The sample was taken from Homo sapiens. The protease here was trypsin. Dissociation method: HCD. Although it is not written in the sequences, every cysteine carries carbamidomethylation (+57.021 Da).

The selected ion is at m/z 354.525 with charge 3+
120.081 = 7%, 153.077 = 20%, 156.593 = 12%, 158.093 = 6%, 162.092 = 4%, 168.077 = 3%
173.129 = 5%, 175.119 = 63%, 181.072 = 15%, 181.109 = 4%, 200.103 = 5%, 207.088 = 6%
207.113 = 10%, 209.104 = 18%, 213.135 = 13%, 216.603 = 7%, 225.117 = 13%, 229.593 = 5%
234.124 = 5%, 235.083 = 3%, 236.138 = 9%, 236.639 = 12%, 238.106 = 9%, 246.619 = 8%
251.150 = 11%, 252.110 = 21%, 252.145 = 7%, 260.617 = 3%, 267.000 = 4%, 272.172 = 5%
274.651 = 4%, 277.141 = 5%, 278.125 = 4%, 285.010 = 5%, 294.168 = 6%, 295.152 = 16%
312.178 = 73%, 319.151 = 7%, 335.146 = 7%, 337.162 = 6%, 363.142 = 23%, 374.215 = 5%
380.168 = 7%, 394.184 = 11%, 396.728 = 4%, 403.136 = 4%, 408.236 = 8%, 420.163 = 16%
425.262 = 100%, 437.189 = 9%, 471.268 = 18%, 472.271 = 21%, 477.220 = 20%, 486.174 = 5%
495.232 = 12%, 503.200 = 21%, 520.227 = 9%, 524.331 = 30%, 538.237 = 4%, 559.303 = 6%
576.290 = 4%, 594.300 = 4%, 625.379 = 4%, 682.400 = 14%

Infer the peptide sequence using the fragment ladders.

Precursor at m/z 354.525 and 3+, hence neutral mass 1060.553 Da.

y-ion series, C-terminus onward, starting at 19.018 (water plus a proton):
y1 175.119: +156.101 = R
y2 312.178: +137.059 = H
y3 425.262: +113.084 = L/I
y4 524.331: +99.069 = V
y5 625.379: +101.048 = T
y6 682.400: +57.021 = G
MH+ - last y ion: 379.16 = residues not identified by this step

b series, N-terminal end first, starting from the mass of a proton (1.007):
b1 181.072: +180.065 = H with the terminal +43.01
b2 252.110: +71.038 = A
b3 380.168: +128.058 = Q
b4 437.189: +57.021 = G
b5 538.237: +101.048 = T

The matching peptide is [+43.0058]-HAQGTVLHR; 1060.553 Da is its calculated mass. The steps do not tell L from I, so the letters chosen there are not shown by the ladders.

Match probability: 99%
Marked peaks: 153.077 [a1+]; 156.593 [y2++]; 158.093 [y1-NH3+]; 175.119 [y1+]; 181.072 [b1+]; 200.103 [int(AQ)]; 213.135 [y3++]; 251.150 [int(LH)]; 252.110 [b2+]; 260.617 [b5-H2O++]; 294.168 [y2-H2O+]; 295.152 [y2-NH3+]; 312.178 [y2+]; 363.142 [b3-NH3+]; 380.168 [b3+]; 396.728 [y7-H2O++]; 408.236 [y3-NH3+]; 420.163 [b4-NH3+]; 425.262 [y3+]; 437.189 [b4+]; 520.227 [b5-H2O+]; 524.331 [y4+]; 538.237 [b5+]; 625.379 [y5+]; 682.400 [y6+]